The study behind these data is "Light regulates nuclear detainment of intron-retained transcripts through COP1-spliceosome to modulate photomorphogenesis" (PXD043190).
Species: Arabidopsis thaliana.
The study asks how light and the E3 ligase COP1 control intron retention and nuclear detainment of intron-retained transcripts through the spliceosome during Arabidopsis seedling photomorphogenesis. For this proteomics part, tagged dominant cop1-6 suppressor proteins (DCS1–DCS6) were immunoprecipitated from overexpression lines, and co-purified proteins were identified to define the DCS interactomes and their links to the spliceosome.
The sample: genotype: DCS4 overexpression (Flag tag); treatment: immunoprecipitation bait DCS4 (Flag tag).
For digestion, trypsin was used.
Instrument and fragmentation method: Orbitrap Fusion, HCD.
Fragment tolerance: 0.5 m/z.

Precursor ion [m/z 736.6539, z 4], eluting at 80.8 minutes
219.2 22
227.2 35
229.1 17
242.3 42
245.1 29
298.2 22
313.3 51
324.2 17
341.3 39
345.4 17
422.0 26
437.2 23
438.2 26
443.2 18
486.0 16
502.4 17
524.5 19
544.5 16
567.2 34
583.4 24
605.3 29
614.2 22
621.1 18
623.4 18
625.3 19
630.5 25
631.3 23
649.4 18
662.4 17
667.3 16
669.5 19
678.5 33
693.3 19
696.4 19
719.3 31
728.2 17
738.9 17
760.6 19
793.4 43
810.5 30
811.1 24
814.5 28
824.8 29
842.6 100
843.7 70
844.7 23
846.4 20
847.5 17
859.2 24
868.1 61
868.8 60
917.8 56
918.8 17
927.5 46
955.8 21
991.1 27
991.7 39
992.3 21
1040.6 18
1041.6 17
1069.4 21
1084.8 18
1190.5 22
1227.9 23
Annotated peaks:
242.3  b(3)+ or y(2)-H2O+
341.3  b(4)+
422.0  y(7)++
438.2  b(5)+
502.4  y(4)+
567.2  b(6)+
614.2  y(11)++
630.5  y(5)+
678.5  y(12)++
793.4  y(21)+++
810.5  y(14)++
842.6  y(7)+
843.7  y(7)+ M+1
846.4  b(9)-H2O+
868.1  y(15)++
917.8  y(16)++
955.8  y(8)+
991.1  y(17)++
1040.6  y(18)++
Assignment: AIGVPEPLSVFVDTYETGLIPDKEILK
P(correct): 0.99
Mods: none; Molecular formula: C137H219N29O42; Share of listed intensity explained: 40%; Bonds covered: 14 of 26; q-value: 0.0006; Peptide ends: one end was not made by the enzyme